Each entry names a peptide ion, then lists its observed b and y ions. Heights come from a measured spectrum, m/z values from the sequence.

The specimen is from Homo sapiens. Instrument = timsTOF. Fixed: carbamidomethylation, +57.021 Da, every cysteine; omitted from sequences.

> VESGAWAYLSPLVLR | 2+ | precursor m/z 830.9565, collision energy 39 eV
288.2030	613	y2
373.1718	218	b4
387.2714	234	y3
444.2089	152	b5
597.4083	929	y5
630.2882	679	b6
684.4403	382	y6
701.3253	189	b7
797.5244	999	y7
864.3887	477	b8
960.5877	633	y8
977.4727	251	b9
1031.6248	728	y9
1064.5048	181	b10
1217.7041	140	y10
1274.6416	206	b12
1288.7412	255	y11
1345.7627	218	y12

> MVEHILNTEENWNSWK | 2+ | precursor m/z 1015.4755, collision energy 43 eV
420.2242	999	y3
497.2177	579	b4
610.3018	956	b5
720.3464	470	y5
723.3858	304	b6
834.3893	652	y6
837.4287	550	b7
938.4764	558	b8
963.4319	203	y7
1067.5190	434	b9
1092.4745	239	y8
1196.5616	195	b10
1307.5651	362	y10
1420.6492	304	y11
1496.6838	434	b12
1533.7333	434	y12

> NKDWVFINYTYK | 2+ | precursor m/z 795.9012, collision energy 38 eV
243.1452	522	b2
310.1761	632	y2
358.1721	532	b3
544.2514	816	b4
574.2872	458	y4
643.3198	687	b5
688.3301	907	y5
790.3882	760	b6
801.4141	266	y6
903.4723	907	b7
948.4825	742	y7
1017.5153	706	b8
1047.5509	999	y8
1233.6302	458	y9
1281.6262	403	b10
1348.6572	706	y10

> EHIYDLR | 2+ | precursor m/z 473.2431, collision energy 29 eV
267.1088	356	b2
288.2030	445	y2
380.1928	362	b3
403.2299	89	y3
543.2562	144	b4
566.2933	941	y4
658.2831	108	b5
679.3774	999	y5
771.3672	126	b6
816.4363	152	y6

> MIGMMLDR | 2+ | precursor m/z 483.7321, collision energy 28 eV
245.1318	45	b2
290.1459	137	y2
302.1533	61	b3
403.2299	108	y3
534.2704	177	y4
665.3109	85	y5
722.3324	999	y6
835.4164	195	y7

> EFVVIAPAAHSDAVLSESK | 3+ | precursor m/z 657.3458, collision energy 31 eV
277.1183	315	b2
376.1867	391	b3
475.2551	597	b4
518.2847	467	b10++
536.7671	391	y10++
563.3035	326	y5
572.2856	505	y11++
588.3392	478	b5
656.3306	907	y13++
662.3719	429	y6
691.8492	999	y14++
733.4091	282	y7
748.3912	668	y15++
797.9254	640	y16++
847.4596	950	y17++
848.4360	402	y8
912.4623	288	b18++
935.4680	358	y9
1143.5641	538	y11
1311.6539	185	y13